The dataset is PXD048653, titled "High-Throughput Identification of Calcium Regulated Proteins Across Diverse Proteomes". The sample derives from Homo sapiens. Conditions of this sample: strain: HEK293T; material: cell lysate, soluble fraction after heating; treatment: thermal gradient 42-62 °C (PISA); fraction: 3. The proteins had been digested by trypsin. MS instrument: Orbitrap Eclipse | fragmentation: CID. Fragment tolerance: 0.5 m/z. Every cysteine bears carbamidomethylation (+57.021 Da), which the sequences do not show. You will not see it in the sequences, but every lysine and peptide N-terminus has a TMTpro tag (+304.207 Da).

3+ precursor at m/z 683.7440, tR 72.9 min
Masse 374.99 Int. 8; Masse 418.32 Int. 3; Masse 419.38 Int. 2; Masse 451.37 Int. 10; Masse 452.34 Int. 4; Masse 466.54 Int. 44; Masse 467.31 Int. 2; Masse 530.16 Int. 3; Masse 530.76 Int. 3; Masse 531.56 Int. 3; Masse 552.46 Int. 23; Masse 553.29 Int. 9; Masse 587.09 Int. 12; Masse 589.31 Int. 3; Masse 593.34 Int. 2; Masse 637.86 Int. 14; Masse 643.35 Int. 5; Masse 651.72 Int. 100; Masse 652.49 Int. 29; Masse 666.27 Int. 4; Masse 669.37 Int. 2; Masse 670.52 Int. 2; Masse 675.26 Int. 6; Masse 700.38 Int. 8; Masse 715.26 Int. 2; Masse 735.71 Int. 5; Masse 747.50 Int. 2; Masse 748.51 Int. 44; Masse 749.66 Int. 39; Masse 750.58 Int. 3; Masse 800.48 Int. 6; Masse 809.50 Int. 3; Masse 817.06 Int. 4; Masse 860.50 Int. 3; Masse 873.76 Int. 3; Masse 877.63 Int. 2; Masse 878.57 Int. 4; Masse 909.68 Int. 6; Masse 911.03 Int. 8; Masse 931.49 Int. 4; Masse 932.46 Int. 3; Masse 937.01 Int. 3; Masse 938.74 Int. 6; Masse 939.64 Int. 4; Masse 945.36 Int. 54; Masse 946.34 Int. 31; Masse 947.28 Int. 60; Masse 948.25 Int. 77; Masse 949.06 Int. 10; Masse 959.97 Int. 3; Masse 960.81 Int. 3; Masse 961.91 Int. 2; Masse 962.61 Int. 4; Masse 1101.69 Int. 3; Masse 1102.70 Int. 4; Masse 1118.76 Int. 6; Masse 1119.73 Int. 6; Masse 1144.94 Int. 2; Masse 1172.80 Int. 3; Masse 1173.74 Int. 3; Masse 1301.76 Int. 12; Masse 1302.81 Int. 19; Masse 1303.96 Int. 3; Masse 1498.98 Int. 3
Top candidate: LLREDQLEPVTK (very strong)
Elemental formula: C79[13C]14H159N19[15N]4O27
Theoretical neutral mass: 2048.2127 Da
Mass error: -1.2 ppm
Matched intensity: 38%
Bonds covered: 6 of 11
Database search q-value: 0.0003
Protein's organism: Homo sapiens
Precursor neutral mass: 2048.210 Da
Interpreted peaks: 451.37 (y1), 552.46 (y2), 748.51 (y4), 374.99 (y4 2+), 877.63 (y5), 1118.76 (y7), 418.32 (b1), 931.49 (b5), 466.54 (b5 2+), 1172.80 (b7), 587.09 (b7 2+), 1301.76 (b8), 651.72 (b8 2+), 1101.69 (y7-NH3), 452.34 (y1 isotope), 553.29 (y2 isotope), 932.46 (b5 isotope)